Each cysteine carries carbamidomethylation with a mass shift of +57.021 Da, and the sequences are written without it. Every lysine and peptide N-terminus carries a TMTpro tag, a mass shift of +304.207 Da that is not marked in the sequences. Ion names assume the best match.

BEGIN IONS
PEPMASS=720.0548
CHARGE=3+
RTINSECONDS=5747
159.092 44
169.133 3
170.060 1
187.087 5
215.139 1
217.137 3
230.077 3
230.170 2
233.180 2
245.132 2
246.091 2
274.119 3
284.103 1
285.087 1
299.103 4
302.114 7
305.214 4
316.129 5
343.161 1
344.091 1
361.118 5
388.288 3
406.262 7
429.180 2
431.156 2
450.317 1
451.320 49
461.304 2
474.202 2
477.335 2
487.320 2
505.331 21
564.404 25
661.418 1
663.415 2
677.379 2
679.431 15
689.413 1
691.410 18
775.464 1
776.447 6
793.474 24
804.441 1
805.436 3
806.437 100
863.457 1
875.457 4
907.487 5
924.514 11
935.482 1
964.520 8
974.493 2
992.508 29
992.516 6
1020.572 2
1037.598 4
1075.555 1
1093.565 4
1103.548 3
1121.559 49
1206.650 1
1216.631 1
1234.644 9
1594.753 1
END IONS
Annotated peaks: 451.320: y(1), 564.404: y(2), 679.431: y(3), 793.474: y(4), 924.514: y(5), 1037.598: y(6), 406.262: b(1), 505.331: b(2), 691.410: b(3), 806.437: b(4), 992.516: b(5), 1121.559: b(6), 1234.644: b(7), 1594.753: b(10), 661.418: y(3)-18, 775.464: y(4)-18, 776.447: y(4)-17, 907.487: y(5)-17, 1020.572: y(6)-17, 487.320: b(2)-18, 1103.548: b(6)-18, 1216.631: b(7)-18, 477.335: a(2), 663.415: a(3), 964.520: a(5), 1093.565: a(6), 1206.650: a(7), 217.137: internal LM-28, 230.077: internal ND, 245.132: internal LM, 246.091: internal MN, 274.119: internal WD-28, 302.114: internal WD, 316.129: internal WE, 343.161: internal NDI, 361.118: internal MND, 431.156: internal DWE, 474.202: internal LMND, 159.092: imm W, 305.214: intact tag
Matches:
- TVWDWELMNDIK: 99%
Chemical formula: C87[13C]14H154N18[15N]4O27S; Precursor mass error: +0.0 ppm; Share of listed intensity explained: 86%; From protein: Endoplasmin (Hsp90b1, Q66HD0); Location: 329-340; Taxon: Rattus norvegicus; Precursor neutral mass: 2157.143 Da

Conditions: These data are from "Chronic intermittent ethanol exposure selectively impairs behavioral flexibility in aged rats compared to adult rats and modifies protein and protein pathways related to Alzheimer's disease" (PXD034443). The sample is from Rattus norvegicus. Young adult (8 weeks) and aged (70 weeks) rats received ethanol or water by gavage every other day ten times, then were tested for spatial memory and behavioral flexibility. Hippocampal proteomes and phosphoproteomes were compared between ethanol- and water-treated rats within each age group using TMTpro multiplexing, with one plex per age group fractionated into many runs. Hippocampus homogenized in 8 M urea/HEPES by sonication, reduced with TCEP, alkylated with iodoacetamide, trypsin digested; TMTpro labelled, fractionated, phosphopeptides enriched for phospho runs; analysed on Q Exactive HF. Recorded for this sample: material: hippocampus; time: aged (70 weeks old at start); tmt mix: ethanol gavage and water gavage rats; fraction: 6. Digestion enzyme: trypsin. Analysis was carried out on Q Exactive HF.